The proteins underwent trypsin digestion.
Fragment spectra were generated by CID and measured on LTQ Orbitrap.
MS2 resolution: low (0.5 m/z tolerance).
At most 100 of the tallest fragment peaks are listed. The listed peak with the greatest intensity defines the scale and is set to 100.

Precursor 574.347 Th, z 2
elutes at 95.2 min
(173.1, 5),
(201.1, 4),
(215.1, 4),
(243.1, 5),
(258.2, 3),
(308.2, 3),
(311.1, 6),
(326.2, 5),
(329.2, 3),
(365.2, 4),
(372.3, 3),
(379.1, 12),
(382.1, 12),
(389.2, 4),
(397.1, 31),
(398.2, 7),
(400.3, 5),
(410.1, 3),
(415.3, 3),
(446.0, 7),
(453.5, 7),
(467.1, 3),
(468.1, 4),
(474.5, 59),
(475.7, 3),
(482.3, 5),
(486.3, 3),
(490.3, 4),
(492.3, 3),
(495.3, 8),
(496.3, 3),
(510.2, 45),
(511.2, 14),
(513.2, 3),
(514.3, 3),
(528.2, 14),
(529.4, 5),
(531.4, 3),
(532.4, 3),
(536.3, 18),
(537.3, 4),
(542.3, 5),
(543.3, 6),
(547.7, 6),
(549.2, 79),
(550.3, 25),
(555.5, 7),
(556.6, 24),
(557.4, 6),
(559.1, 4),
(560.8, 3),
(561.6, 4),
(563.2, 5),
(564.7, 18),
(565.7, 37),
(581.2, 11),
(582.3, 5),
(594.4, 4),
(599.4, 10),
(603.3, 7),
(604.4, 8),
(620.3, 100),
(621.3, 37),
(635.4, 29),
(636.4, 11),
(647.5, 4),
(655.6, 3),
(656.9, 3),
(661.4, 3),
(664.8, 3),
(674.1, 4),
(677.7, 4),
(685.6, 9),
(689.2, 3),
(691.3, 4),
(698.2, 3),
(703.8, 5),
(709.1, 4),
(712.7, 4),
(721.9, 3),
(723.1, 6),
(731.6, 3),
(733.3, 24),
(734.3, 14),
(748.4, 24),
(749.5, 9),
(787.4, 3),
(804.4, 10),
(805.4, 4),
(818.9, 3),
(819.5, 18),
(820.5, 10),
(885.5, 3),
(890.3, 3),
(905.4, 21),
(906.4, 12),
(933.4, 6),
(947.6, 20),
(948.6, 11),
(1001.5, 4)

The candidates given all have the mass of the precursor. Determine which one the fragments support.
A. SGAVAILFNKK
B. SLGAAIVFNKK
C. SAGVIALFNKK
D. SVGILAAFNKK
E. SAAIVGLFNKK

Candidate B, SLGAAIVFNKK. b and y ions that find a matching peak: 5 for A, 16 for B, 5 for C, 3 for D and 5 for E.

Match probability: 0.99
Assignments: 173.1 (a_2), 201.1 (b_2), 311.1 (b_4-H2O), 329.2 (b_4), 382.1 (b_5-H2O), 389.2 (y_3), 400.3 (b_5), 474.5 (y_9^2), 495.3 (b_6-H2O), 496.3 (b_6-H2O 13C), 513.2 (b_6), 536.3 (y_4), 537.3 (y_4 13C), 565.7 (p-H2O^2), 635.4 (y_5), 636.4 (y_5 13C), 748.4 (y_6), 749.5 (y_6 13C), 819.5 (y_7), 820.5 (y_7 13C), 947.6 (y_9), 948.6 (y_9 13C), 1001.5 (b_10)